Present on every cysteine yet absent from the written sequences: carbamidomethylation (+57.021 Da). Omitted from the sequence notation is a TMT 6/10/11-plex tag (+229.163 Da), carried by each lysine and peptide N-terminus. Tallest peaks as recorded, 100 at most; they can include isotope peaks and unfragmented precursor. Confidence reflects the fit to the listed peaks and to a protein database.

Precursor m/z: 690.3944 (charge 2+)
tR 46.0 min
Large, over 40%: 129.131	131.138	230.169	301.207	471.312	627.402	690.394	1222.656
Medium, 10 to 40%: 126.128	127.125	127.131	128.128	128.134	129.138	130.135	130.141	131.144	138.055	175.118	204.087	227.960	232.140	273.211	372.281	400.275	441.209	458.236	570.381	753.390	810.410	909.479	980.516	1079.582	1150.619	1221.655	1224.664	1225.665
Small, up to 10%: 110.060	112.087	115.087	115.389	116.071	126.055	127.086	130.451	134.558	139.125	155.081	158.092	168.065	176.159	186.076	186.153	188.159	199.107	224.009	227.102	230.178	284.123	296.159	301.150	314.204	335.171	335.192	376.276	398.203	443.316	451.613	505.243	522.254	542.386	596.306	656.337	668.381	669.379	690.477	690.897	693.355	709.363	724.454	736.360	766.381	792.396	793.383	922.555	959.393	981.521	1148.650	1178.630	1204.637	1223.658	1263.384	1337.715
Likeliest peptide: AVAVGPPTPEGR
ID confidence: 0.99
Close rivals: none
Mods: only the fixed ones; Formula: C58[13C]4H103N16[15N]O18; Precursor error: -2.1 ppm; Share of listed intensity explained: 78%; Cleavages seen: 9 of 11; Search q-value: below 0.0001; Protein match: Phospholipase A2 activating protein homolog (Plap, Q9GUB1); Position in protein: 23-34; Order taken from the database: P7-T8, P9-E10
Peak annotations:
Imm-R-NH3: 112.087
tag reporter: 126.128
int(GP-CO): 127.086
tag reporter: 127.125
tag reporter: 127.131
tag reporter: 128.128
tag reporter: 128.134
tag reporter: 129.131
tag reporter: 129.138
tag reporter: 130.135
tag reporter: 130.141
tag reporter: 131.138
tag reporter: 131.144
int(GP): 155.081
y1-NH3: 158.092
y1: 175.118
int(PT): 199.107
int(PE): 227.102
cleaved tag: 230.169
y2: 232.140
a1: 273.211
int(PEG): 284.123
int(PPT): 296.159
b1: 301.207
a2: 372.281
b2: 400.275
y4-NH3: 441.209
a3: 443.316
y4: 458.236
b3: 471.312
int(PPTPE): 522.254
a4: 542.386
b4: 570.381
b5: 627.402
y6: 656.337
precursor^2: 690.394
precursor^2 M+1: 690.897
b6: 724.454
y7-NH3: 736.360
y7: 753.390
y8-H2O: 792.396
y8-NH3: 793.383
y8: 810.410
y9: 909.479
b8: 922.555
y10: 980.516
y10 M+1: 981.521
y11: 1079.582
b10: 1148.650

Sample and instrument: Biological source: Drosophila melanogaster. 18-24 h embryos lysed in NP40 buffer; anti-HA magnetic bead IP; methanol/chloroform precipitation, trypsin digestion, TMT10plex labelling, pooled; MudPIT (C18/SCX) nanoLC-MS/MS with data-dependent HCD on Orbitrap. Proteolysis: trypsin. The peptide ions were fragmented by HCD; the mass spectrometer was Orbitrap Fusion.